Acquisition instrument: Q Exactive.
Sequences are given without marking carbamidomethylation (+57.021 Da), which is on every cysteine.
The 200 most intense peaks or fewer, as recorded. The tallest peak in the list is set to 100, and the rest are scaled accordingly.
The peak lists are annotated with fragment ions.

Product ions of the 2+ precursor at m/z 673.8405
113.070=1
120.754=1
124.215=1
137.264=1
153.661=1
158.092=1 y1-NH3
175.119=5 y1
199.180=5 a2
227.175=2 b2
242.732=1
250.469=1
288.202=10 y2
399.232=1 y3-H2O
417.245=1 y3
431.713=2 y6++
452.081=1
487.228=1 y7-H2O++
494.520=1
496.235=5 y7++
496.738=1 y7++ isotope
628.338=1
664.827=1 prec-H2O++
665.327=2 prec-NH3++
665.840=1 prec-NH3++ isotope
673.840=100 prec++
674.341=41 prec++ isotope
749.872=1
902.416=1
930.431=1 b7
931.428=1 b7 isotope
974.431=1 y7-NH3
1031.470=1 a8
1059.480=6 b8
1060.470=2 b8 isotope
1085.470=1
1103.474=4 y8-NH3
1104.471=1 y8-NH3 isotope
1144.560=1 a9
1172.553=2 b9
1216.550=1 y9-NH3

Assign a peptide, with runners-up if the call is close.
LIEERCEELR [high]

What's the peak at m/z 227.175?
The peak at m/z 227.175 is b2: the first 2 residues (LI), charge 1+.

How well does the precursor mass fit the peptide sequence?
Referenced to the computed m/z of 673.8403, the error is +0.3 ppm.